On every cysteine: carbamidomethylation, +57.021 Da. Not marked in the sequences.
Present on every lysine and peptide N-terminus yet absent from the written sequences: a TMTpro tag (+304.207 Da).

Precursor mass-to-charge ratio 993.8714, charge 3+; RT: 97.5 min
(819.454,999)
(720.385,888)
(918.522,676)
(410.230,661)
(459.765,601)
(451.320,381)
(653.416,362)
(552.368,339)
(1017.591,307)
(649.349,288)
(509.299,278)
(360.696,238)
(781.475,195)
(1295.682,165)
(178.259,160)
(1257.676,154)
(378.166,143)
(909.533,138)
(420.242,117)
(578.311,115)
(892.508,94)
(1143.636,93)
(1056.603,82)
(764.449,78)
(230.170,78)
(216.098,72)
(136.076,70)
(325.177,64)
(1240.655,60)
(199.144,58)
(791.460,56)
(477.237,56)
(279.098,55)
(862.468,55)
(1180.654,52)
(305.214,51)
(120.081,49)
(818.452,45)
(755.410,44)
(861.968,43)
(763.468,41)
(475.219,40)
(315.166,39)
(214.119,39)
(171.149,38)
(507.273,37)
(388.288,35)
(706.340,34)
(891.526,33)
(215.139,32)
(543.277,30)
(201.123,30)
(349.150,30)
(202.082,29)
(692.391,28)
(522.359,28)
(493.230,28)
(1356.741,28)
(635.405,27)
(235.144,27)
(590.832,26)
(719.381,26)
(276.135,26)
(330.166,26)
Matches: {"DSAAAVVVYDITNVNSFQQTTK": "secure"}
Mods: only the fixed ones; Formula: C119[13C]14H213N29[15N]4O43; Theoretical neutral mass: 2978.5846 Da; Precursor mass error: +2.6 ppm; Matched intensity: 72%; Bond coverage: 19 of 21; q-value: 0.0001; Precursor neutral mass: 2978.592 Da; Order taken from the database: I11-N13
Interpreted peaks:
(819.454,999) <b6>
(720.385,888) <b5>
(918.522,676) <b7>
(410.230,661) <unassigned>
(459.765,601) <unassigned>
(451.320,381) <y1>
(653.416,362) <y3>
(552.368,339) <y2>
(1017.591,307) <b8>
(649.349,288) <b4>
(509.299,278) <unassigned>
(360.696,238) <unassigned>
(781.475,195) <y4>
(1295.682,165) <b10>
(178.259,160) <unassigned>
(1257.676,154) <y8>
(378.166,143) <internal-VYD>
(909.533,138) <y5>
(420.242,117) <b1>
(578.311,115) <b3>
(892.508,94) <y5-NH3>
(1143.636,93) <y7>
(1056.603,82) <y6>
(764.449,78) <y4-NH3>
(230.170,78) <unassigned>
(216.098,72) <internal-TN>
(136.076,70) <imm. Y>
(325.177,64) <unassigned>
(1240.655,60) <y8-NH3>
(199.144,58) <internal-VV>
(791.460,56) <a6>
(477.237,56) <internal-VVYD>
(279.098,55) <internal-YD>
(862.468,55) <unassigned>
(1180.654,52) <b9>
(305.214,51) <intact tag>
(120.081,49) <imm. F>
(818.452,45) <unassigned>
(755.410,44) <unassigned>
(861.968,43) <unassigned>
(763.468,41) <y4-H2O>
(475.219,40) <unassigned>
(315.166,39) <internal-TNV>
(214.119,39) <internal-NV>
(171.149,38) <internal-VV-CO>
(507.273,37) <b2>
(388.288,35) <unassigned>
(706.340,34) <unassigned>
(891.526,33) <y5-H2O>
(215.139,32) <internal-IT>
(543.277,30) <unassigned>
(201.123,30) <unassigned>
(349.150,30) <internal-NSF>
(202.082,29) <internal-NS>
(692.391,28) <a5>
(522.359,28) <unassigned>
(493.230,28) <internal-YDIT>
(1356.741,28) <y9>
(635.405,27) <y3-H2O>
(235.144,27) <unassigned>
(590.832,26) <unassigned>
(719.381,26) <unassigned>
(276.135,26) <internal-FQ>
(330.166,26) <internal-DIT>

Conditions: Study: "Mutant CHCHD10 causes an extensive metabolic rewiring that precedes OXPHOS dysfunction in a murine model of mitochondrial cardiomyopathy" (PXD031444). The sample was sourced from Mus musculus. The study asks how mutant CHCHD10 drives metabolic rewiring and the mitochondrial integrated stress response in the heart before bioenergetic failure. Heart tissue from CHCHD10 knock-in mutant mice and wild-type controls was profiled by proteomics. Experimental condition: material: heart. The proteins were cleaved with trypsin. Tandem mass spectra were obtained on Orbitrap Fusion Lumos by means of HCD fragmentation.